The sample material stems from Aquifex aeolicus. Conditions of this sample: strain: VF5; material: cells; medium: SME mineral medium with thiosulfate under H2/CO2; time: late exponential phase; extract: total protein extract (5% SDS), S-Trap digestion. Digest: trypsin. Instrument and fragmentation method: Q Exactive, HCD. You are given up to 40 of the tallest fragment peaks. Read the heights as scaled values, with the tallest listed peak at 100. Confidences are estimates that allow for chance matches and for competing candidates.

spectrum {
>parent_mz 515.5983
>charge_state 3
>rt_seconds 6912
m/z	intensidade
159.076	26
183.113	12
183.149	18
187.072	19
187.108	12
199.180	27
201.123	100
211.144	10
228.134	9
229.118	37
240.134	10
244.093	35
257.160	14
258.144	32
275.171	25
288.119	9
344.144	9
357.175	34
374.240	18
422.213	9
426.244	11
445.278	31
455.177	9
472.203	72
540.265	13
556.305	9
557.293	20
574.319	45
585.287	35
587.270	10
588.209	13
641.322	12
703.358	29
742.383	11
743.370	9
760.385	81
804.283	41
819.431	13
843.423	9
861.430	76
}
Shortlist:
* DLQDLVTGEEAVQK (near certain)
Modifications: none
Formula: C65H109N17O26
Precursor mass error: +0.1 ppm
Bonds covered: 11 of 13
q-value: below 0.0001
Species: Aquifex aeolicus
Observed mass: 1543.773 Da
Order not fixed by the main ion series: D1-L2, Q13-K14
Ions assigned:
159.076	TG internal
187.072	GE internal
201.123	a2
228.134	VQ internal
229.118	b2
244.093	QD internal
257.160	y2-H2O
258.144	y2-NH3
275.171	y2
288.119	TGE internal
357.175	b3
374.240	y3
422.213	y8-H2O++
445.278	y4
455.177	b4-NH3
472.203	b4
556.305	y5-H2O
557.293	y5-NH3
574.319	y5
585.287	b5
703.358	y6
760.385	y7
843.423	y8-H2O
861.430	y8